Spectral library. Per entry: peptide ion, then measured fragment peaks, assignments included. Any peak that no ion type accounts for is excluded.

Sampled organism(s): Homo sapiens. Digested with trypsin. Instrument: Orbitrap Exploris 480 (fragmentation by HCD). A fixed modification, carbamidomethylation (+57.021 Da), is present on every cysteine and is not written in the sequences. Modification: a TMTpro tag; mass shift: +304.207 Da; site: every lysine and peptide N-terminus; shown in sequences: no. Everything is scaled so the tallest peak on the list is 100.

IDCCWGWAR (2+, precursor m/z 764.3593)
112.087 4 imm R-NH3
158.092 8 y1-NH3
159.091 39 imm W
175.119 48 y1
229.129 8 y2-NH3
246.155 5 y2
305.214 27 intact tag
390.303 11 a1
415.208 6 y3-NH3
418.298 17 b1
432.235 4 y3
436.095 5 internal DCC
489.256 9 y4
533.324 19 b2
675.336 11 y5
693.355 6 b3
825.389 7 a4
835.364 9 y6
853.385 14 b4
978.367 4 y7-NH3
995.395 100 y7
1011.465 5 a5
1039.464 7 b5
1093.398 4 y8-NH3
1096.487 20 b6
1110.422 24 y8
Est. probability: 99%

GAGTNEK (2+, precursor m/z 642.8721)
305.214 73 intact tag
362.236 50 b1
405.278 27 a2
433.272 59 b2
451.319 93 y1
490.294 29 b3
562.351 15 y2-H2O
580.363 53 y2
591.342 29 b4
677.384 17 y3-NH3
694.404 72 y3
705.382 65 b5
795.453 18 y4
806.437 25 a6
834.423 100 b6
852.474 55 y5
923.509 25 y6
Est. probability: 99%

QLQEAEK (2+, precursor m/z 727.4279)
305.214 36 intact tag
405.277 17 a1
433.272 100 b1
451.319 45 y1
518.361 12 a2
546.356 35 b2
580.361 30 y2
646.421 9 a3
651.398 46 y3
674.414 45 b3
718.915 13 prec-NH3++
762.430 6 y4-H2O
775.461 10 a4
780.440 36 y4
803.456 68 b4
874.491 33 b5
890.493 6 y5-H2O
891.471 12 y5-NH3
908.498 34 y5
1003.535 42 b6
1021.586 39 y6
Est. probability: 99%

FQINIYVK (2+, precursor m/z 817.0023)
120.080 82 imm F
136.075 35 imm Y
228.134 7 internal IN
305.214 56 intact tag
424.287 13 a1
451.319 100 y1
452.281 26 b1
550.388 30 y2
580.339 48 b2
665.430 9 a3
693.420 27 b3
713.451 39 y3
779.468 8 a4
807.467 55 b4
920.551 31 b5
940.579 15 y5
1053.662 14 y6
1083.614 25 b6
1182.674 11 b7
Est. probability: 99%